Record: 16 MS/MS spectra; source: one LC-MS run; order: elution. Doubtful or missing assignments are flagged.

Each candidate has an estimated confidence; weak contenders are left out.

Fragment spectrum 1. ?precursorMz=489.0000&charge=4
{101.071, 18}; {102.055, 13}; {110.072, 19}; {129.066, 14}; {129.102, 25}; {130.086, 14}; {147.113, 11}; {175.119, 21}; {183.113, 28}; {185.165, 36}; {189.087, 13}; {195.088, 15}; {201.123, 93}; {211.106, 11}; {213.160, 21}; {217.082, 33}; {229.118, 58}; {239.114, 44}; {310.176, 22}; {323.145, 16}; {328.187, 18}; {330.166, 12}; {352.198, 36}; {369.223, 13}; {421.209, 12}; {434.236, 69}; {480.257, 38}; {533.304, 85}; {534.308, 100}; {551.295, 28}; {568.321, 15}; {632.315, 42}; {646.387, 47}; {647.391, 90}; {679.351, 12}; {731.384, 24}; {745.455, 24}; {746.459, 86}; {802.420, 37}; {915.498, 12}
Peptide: THLQAQAASEIAVGHQYK as its M+1 isotope [55%]; else THLQAQ(deam)AASEIAVGHQYK [35%]
Annotated peaks for the leading candidate:
147.11: y1
310.18: y2
632.32: y5
731.38: y6
802.42: y7
915.50: y8
239.11: b2
352.20: b3
480.26: b4
551.30: b5
679.35: b6
129.10: y1-18
130.09: y1-17
421.21: y3-17
211.11: y3-17^2
323.15: internal GHQ
330.17: internal SEI
101.07: Imm-Q
102.06: Imm-E
110.07: Imm-H

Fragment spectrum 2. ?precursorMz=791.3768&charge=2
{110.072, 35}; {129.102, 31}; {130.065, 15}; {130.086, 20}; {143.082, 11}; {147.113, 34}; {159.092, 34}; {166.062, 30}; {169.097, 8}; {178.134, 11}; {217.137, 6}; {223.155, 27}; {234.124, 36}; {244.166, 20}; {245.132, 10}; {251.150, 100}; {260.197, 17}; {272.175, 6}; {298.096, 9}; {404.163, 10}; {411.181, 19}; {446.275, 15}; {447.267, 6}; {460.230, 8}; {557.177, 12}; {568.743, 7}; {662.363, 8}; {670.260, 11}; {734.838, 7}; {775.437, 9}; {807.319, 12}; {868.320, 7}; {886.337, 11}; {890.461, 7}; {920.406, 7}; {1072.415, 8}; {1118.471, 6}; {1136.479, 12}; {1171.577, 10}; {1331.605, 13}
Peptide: LHC(cam)SGHDLSEWLK [99%]
Bonds covered: 9 of 12
Order taken from the database: S4-H6, S9-E10
Annotated peaks:
147.11: y1
260.20: y2
446.28: y3
775.44: y6
890.46: y7
1171.58: y10
1331.61: y11
734.84: y12^2
251.15: b2
411.18: b3
807.32: b7
404.16: b7^2
920.41: b8
1136.48: b10
568.74: b10^2
129.10: y1-18
130.09: y1-17
1118.47: b10-18
223.16: a2
298.10: internal HC(cam)
110.07: Imm-H
159.09: Imm-W

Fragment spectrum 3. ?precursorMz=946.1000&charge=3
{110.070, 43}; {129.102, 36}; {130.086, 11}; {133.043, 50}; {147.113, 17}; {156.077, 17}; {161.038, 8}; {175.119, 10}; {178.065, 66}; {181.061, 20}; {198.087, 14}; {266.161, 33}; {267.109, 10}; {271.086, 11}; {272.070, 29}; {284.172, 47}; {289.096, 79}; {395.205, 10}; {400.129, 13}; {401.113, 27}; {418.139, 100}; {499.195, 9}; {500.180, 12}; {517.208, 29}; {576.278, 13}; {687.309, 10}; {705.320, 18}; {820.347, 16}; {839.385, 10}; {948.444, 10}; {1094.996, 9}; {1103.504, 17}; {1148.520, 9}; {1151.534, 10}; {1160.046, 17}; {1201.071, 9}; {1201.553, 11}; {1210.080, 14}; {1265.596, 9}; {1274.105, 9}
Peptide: C(cam)QEVINWLDRNQMAEKDEYEHK as its M+1 isotope [90%]
Bonds covered: 12 of 21
Order taken from the database: C1-Q2, N6-D9, R10-M13, A14-E15, Y19-E20
Annotated peaks:
147.11: y1
284.17: y2
576.28: y4
705.32: y5
820.35: y6
948.44: y7
1148.52: y9
839.39: y13^2
1103.50: y17^2
1160.05: y18^2
1274.11: y20^2
289.10: b2
418.14: b3
517.21: b4
129.10: y1-18
130.09: y1-17
266.16: y2-18
395.21: y3-18
687.31: y5-18
1095.00: y17-17^2
1151.53: y18-17^2
1201.07: y19-17^2
1265.60: y20-17^2
271.09: b2-18
272.07: b2-17
400.13: b3-18
401.11: b3-17
499.20: b4-18
500.18: b4-17
133.04: a1
267.11: internal EH
110.07: Imm-H

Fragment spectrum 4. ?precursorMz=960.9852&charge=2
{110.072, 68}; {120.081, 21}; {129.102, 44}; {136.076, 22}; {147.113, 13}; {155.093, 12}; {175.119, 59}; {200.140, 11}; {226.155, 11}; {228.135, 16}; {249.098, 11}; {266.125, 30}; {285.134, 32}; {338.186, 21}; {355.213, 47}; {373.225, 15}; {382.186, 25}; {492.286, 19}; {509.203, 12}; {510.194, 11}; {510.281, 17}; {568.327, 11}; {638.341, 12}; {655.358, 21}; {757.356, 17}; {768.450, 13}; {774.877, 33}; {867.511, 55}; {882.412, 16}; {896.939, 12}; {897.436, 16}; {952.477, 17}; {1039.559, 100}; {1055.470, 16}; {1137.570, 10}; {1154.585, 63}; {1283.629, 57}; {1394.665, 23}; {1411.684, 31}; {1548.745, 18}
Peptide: KPFHQEN(deam)GDVIYAFVR [99%]
Bonds covered: 10 of 15
Order taken from the database: G8-D9, V10-I11, Y12-V15
Annotated peaks:
175.12: y1
655.36: y5
867.51: y7
1039.56: y9
1154.59: y10
1283.63: y11
1411.68: y12
1548.75: y13
774.88: y13^2
896.94: y15^2
226.16: b2
373.23: b3
510.28: b4
638.34: b5
882.41: b7
1137.57: y10-17
1394.67: y12-17
355.21: b3-18
952.48: precursor-17^2
266.13: internal HQ
285.13: internal FH
382.19: internal PFH
510.19: internal HQEN(deam)
110.07: Imm-H
120.08: Imm-F
136.08: Imm-Y
897.44: y15^2+i

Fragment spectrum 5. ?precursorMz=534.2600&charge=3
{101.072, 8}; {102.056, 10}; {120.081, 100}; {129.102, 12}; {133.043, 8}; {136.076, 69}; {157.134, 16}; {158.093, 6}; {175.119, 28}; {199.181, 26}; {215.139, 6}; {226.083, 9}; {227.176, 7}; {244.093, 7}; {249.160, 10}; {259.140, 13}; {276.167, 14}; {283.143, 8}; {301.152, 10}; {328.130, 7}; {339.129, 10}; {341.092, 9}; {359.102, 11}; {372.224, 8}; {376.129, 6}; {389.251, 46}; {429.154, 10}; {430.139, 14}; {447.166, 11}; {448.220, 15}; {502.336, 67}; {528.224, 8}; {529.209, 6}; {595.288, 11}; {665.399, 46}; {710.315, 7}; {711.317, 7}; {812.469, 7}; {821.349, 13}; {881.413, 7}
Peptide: QSC(cam)AVENFYILTR [90%]
Bonds covered: 8 of 12
Order taken from the database: Q1-C3, V5-N7
Annotated peaks:
175.12: y1
276.17: y2
389.25: y3
502.34: y4
665.40: y5
812.47: y6
376.13: b3
447.17: b4
158.09: y1-17
259.14: y2-17
372.22: y3-17
359.10: b3-17
429.15: b4-18
430.14: b4-17
528.22: b5-18
529.21: b5-17
101.07: a1
199.18: internal IL-28
215.14: internal LT
226.08: internal EN-18
227.18: internal IL
244.09: internal EN
102.06: Imm-E
120.08: Imm-F
133.04: Imm-C(cam)
136.08: Imm-Y

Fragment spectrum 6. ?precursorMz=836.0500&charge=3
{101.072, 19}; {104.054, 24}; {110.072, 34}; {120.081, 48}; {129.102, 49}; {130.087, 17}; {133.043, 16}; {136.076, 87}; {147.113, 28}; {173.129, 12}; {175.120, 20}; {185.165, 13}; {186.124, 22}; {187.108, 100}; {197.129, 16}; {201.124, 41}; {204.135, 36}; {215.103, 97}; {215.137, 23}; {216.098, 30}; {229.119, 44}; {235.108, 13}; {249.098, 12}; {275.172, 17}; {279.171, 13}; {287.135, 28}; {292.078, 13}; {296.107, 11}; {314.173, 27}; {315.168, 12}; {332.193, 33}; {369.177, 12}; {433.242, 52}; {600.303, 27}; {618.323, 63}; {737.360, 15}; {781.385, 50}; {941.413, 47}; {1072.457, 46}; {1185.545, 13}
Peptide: DVVSQALDGYN(deam)GTIMC(cam)YGQTGAGK [50%]; else DVVSQALDGYNGTIMC(cam)YGQTGAGK as its M+1 isotope [45%]
Annotated peaks for the leading candidate:
147.11: y1
204.14: y2
275.17: y3
332.19: y4
433.24: y5
618.32: y7
781.39: y8
941.41: y9
1072.46: y10
1185.55: y11
215.10: b2
314.17: b3
600.30: b6
129.10: y1-18
130.09: y1-17
186.12: y2-18
315.17: y4-17
187.11: a2
201.12: internal LD-28
216.10: internal SQ
229.12: internal LD
287.14: internal SQA
292.08: internal MC(cam)
101.07: Imm-Q
104.05: Imm-M
133.04: Imm-C(cam)
136.08: Imm-Y

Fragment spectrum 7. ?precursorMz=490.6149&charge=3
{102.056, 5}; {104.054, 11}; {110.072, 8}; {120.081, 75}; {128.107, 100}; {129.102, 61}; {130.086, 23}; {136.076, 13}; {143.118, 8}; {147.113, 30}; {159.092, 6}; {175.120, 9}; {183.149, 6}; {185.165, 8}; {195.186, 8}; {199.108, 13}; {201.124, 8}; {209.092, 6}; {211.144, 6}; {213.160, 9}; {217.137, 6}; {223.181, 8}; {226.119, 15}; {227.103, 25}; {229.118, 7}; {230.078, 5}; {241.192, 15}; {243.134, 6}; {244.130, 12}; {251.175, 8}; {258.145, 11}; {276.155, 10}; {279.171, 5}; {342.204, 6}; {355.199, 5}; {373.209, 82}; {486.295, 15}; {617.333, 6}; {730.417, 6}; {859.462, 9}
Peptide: (ac)-LLDKVELMLPEK [98%]
Bonds covered: 7 of 11
Order taken from the database: L1-V5
Annotated peaks:
147.11: y1
276.16: y2
373.21: y3
486.30: y4
617.33: y5
730.42: y6
859.46: y7
129.10: y1-18
130.09: y1-17
258.15: y2-18
355.20: y3-18
251.18: b2-18
128.11: a1
241.19: a2
183.15: internal LP-28
199.11: internal PE-28
201.12: internal LD-28
209.09: internal PE-18
211.14: internal LP
227.10: internal PE
229.12: internal LD
243.13: internal EL
244.13: internal DK
342.20: internal VEL
102.06: Imm-E
104.05: Imm-M

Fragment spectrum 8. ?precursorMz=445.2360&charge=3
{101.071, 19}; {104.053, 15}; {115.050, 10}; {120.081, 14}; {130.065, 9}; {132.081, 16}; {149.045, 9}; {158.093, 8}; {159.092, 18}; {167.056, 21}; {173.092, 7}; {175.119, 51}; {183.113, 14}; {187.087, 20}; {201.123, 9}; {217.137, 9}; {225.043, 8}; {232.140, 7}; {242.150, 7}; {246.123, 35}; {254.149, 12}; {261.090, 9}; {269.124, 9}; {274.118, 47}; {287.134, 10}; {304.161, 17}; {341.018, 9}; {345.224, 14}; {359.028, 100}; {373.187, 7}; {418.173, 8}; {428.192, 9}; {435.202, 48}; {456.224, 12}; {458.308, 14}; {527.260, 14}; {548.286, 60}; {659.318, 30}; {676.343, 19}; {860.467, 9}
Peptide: SWVTALQLMER [99%]
Bonds covered: 8 of 10
Order taken from the database: S1-W2, A5-L6
Annotated peaks:
175.12: y1
304.16: y2
435.20: y3
548.29: y4
676.34: y5
860.47: y7
274.12: b2
373.19: b3
158.09: y1-17
287.13: y2-17
418.17: y3-17
659.32: y5-17
456.22: b4-18
527.26: b5-18
246.12: a2
173.09: internal TA
183.11: internal VT-18
201.12: internal VT
242.15: internal LQ
261.09: internal ME
101.07: Imm-Q
104.05: Imm-M
159.09: Imm-W

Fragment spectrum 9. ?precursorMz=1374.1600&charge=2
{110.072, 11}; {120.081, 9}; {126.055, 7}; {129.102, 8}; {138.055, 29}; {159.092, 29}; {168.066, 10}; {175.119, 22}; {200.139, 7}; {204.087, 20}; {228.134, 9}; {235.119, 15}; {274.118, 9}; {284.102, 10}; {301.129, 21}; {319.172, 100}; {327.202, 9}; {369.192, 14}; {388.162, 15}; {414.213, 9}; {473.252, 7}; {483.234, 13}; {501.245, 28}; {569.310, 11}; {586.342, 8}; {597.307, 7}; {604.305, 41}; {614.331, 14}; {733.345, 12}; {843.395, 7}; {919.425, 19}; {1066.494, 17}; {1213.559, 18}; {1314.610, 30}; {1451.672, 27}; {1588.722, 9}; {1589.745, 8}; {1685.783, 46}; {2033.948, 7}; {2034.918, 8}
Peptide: LSWNLVNSFPHHTFFWEGLDGSR as its M+1 isotope [65%]; else LSWNLVN(deam)SFPHHTFFWEGLDGSR [20%]
Annotated peaks for the leading candidate:
175.12: y1
319.17: y3
604.31: y6
733.35: y7
919.43: y8
1066.49: y9
1213.56: y10
1314.61: y11
1451.67: y12
1588.72: y13
1685.78: y14
843.40: y14^2
501.25: b4
614.33: b5
369.19: b3-18
483.23: b4-18
597.31: b5-17
473.25: a4
200.14: internal NL-28
228.13: internal NL
235.12: internal PH
274.12: internal SW
301.13: internal WN
327.20: internal NLV
388.16: internal SWN
414.21: internal WNL
110.07: Imm-H
120.08: Imm-F
159.09: Imm-W

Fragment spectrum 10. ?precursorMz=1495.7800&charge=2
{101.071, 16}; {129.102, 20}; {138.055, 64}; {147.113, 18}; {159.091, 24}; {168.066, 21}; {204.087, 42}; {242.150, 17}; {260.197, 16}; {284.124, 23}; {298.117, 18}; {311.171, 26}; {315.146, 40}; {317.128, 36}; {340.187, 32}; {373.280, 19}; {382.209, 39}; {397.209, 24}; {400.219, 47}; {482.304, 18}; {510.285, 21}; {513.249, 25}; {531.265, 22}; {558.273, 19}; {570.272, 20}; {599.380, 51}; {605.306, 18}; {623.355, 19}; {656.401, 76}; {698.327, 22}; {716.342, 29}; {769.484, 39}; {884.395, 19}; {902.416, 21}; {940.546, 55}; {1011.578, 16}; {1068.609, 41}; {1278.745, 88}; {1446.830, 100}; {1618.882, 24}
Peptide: SALGAMGQWQLEVGDPAPLGAGNLGPELIK as its M+1 isotope [90%]
Bonds covered: 16 of 29
Order taken from the database: S1-A5, G7-Q8, Q10-V13, G14-D15, P16-A17, P18-L19, G22-N23, P26-E27
Annotated peaks:
147.11: y1
260.20: y2
373.28: y3
599.38: y5
656.40: y6
769.48: y7
940.55: y9
1011.58: y10
1068.61: y11
1278.75: y13
1446.83: y15
1618.88: y17
400.22: b5
531.27: b6
716.34: b8
902.42: b9
129.10: y1-18
311.17: b4-18
382.21: b5-18
513.25: b6-18
570.27: b7-18
698.33: b8-18
884.40: b9-18
242.15: internal QL
284.12: internal DPA
315.15: internal QW
317.13: internal MGQ
340.19: internal PEL
397.21: internal LGPE
101.07: Imm-Q
159.09: Imm-W

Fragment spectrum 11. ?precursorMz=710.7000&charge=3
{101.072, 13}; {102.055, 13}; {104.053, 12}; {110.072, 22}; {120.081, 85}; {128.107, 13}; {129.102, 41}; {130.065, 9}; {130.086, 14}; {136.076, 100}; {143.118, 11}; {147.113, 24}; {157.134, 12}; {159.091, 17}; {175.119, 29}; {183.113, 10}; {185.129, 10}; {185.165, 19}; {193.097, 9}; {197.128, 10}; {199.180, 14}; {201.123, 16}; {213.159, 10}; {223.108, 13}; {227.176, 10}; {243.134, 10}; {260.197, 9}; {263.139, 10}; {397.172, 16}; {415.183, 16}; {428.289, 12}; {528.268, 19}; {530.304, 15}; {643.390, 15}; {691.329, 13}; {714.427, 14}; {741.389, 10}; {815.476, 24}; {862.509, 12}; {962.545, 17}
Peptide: (ac)-IDSGLYLGSGYFTAIQNLR [99%]
Bonds covered: 9 of 18
Order taken from the database: I1-G4, L7-Y11, Q16-L18
Annotated peaks:
175.12: y1
530.30: y4
643.39: y5
714.43: y6
815.48: y7
962.55: y8
415.18: b4
528.27: b5
691.33: b6
397.17: b4-18
128.11: a1
243.13: a2
157.13: internal AI-28
185.13: internal AI
101.07: Imm-Q
120.08: Imm-F
136.08: Imm-Y

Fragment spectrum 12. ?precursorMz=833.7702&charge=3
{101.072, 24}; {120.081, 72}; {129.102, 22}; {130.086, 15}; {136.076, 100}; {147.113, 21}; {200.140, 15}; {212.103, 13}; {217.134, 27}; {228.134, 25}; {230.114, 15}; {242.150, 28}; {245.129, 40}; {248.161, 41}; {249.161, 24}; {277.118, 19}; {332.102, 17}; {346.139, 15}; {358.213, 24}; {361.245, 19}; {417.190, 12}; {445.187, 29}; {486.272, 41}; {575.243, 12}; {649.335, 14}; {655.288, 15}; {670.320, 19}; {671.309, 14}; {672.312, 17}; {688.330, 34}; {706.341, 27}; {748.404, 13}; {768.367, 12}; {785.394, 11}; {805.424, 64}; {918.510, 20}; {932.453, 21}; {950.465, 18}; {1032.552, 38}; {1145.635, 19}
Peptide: QTFESLPFLQYINLGC(cam)NLITK [99%]
Bonds covered: 11 of 20
Order taken from the database: Q1-T2, F3-L6, P7-F8, L9-Y11, C16-L18
Annotated peaks:
147.11: y1
248.16: y2
361.25: y3
748.40: y6
805.42: y7
918.51: y8
1032.55: y9
1145.64: y10
230.11: b2
706.34: b6
950.47: b8
129.10: y1-18
130.09: y1-17
212.10: b2-18
575.24: b5-18
688.33: b6-18
932.45: b8-18
101.07: a1
200.14: internal IN-28
217.13: internal PF-28
228.13: internal IN
242.15: internal LQ
245.13: internal PF
277.12: internal FE
332.10: internal GC(cam)N
358.21: internal LPF
445.19: internal NLGC(cam)
486.27: internal PFLQ
649.34: internal PFLQY
120.08: Imm-F
136.08: Imm-Y

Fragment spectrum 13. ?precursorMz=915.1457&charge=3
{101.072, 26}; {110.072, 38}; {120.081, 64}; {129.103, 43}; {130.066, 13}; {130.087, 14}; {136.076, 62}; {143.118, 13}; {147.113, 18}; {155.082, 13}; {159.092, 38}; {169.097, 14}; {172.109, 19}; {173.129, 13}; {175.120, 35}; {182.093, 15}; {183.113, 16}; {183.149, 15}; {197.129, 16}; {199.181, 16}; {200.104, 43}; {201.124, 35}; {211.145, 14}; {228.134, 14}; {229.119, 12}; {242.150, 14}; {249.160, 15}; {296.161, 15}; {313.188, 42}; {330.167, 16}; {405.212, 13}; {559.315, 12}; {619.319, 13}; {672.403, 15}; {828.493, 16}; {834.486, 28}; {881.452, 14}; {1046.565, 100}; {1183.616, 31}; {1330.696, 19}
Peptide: QALLSETLDLSELFHPDTFLNALR [90%]
Bonds covered: 7 of 23
Order taken from the database: Q1-A2, L4-L13, P16-D17, T18-L23
Annotated peaks:
175.12: y1
834.49: y7
1046.57: y9
1183.62: y10
1330.70: y11
200.10: b2
313.19: b3
182.09: b2-18
296.16: b3-17
101.07: a1
172.11: a2
173.13: internal LS-28
183.11: internal LS-18
201.12: internal LS
228.13: internal LN
229.12: internal LD
330.17: internal LSE
110.07: Imm-H
120.08: Imm-F

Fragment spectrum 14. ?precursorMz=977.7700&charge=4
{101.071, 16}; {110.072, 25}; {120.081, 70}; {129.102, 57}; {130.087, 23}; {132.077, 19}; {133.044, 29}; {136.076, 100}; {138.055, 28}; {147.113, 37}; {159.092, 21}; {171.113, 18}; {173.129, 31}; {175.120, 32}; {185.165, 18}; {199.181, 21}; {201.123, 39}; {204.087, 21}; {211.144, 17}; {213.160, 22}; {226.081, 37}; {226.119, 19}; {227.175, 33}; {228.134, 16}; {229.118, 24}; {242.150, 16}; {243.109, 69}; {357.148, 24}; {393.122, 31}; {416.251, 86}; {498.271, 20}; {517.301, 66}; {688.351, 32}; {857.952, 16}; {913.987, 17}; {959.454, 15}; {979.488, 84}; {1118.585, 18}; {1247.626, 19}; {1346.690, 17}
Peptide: NQNPGSLLQLPHTEALLVLC(cam)YSIVENTC(cam)IITPTAK [90%]
Bonds covered: 9 of 34
Order taken from the database: N1-Q2, P4-L17, V18-I23, N26-I30, P32-A34
Annotated peaks:
147.11: y1
416.25: y4
517.30: y5
1118.59: y10
1247.63: y11
1346.69: y12
243.11: b2
357.15: b3
913.99: b17^2
129.10: y1-18
130.09: y1-17
201.12: y2-17
226.08: b2-17
185.17: internal LV-28
199.18: internal LL-28
211.14: internal LP
213.16: internal LV
227.18: internal LL
229.12: internal VE
242.15: internal LQ
101.07: Imm-Q
110.07: Imm-H
133.04: Imm-C(cam)
136.08: Imm-Y

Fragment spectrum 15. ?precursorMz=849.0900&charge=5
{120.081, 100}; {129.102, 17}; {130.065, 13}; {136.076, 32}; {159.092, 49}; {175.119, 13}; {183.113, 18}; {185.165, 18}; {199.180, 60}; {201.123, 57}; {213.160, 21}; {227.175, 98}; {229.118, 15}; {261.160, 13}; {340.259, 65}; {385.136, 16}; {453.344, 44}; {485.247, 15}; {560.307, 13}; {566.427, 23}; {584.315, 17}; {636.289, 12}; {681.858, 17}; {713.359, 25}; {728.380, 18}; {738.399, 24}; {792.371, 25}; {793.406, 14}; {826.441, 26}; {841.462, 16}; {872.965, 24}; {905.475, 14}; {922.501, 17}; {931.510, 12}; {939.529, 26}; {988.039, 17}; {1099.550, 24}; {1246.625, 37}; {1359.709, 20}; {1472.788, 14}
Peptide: EVPGDDYKNKLIFAISVTVILIILIIIFC(cam)LIEVNSHK as its M+1 isotope [90%]
Bonds covered: 10 of 36
Order taken from the database: E1-V2, P3-I25, N34-K37
Annotated peaks:
485.25: y4
584.32: y5
713.36: y6
826.44: y7
939.53: y8
1099.55: y9
1246.63: y10
1359.71: y11
1472.79: y12
229.12: b2
129.10: y1-18
922.50: y8-17
728.38: y12-17^2
201.12: a2
185.17: internal VI-28
199.18: internal LI-28
213.16: internal VI
227.18: internal LI
261.16: internal IF
340.26: internal ILI
385.14: internal PGDD
453.34: internal ILII
120.08: Imm-F
136.08: Imm-Y

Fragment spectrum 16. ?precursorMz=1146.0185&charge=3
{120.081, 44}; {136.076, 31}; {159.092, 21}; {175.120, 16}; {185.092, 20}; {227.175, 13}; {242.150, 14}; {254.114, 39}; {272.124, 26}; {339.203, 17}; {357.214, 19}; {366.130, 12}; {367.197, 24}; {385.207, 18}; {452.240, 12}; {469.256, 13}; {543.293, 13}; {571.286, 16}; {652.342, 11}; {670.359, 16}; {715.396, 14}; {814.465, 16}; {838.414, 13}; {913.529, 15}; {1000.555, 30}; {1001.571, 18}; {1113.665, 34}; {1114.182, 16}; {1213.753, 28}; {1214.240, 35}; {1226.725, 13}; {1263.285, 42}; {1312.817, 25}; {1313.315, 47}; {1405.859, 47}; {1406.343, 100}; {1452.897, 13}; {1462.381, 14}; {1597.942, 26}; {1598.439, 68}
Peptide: GAIPSSIWVVSIIMFRLILLILSVVFVFFR [99%]
Bonds covered: 16 of 29
Order taken from the database: G1-I3, S11-I18, F26-V27
Annotated peaks:
175.12: y1
469.26: y3
715.40: y5
814.47: y6
913.53: y7
1000.56: y8
1113.67: y9
1226.73: y10
1452.90: y12
1213.75: y20^2
1263.29: y21^2
1312.82: y22^2
1405.86: y23^2
1462.38: y24^2
1597.94: y27^2
242.15: b3
339.20: b4
185.09: internal PS
227.18: internal II
254.11: internal PSS-18
272.12: internal PSS
385.21: internal IPSS
571.29: internal PSSIW
670.36: internal PSSIWV
120.08: Imm-F
159.09: Imm-W
1313.32: y22^2+i
1598.44: y27^2+i

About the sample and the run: Origin (species): Homo sapiens. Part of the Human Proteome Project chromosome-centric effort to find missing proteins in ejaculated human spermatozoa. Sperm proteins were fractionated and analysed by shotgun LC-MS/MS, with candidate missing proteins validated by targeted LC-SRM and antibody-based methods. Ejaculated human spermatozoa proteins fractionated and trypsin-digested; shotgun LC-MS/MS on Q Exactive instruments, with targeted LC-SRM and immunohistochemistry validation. Experimental condition: material: ejaculated spermatozoa. Protease for the digest: trypsin. MS/MS fragmentation: HCD.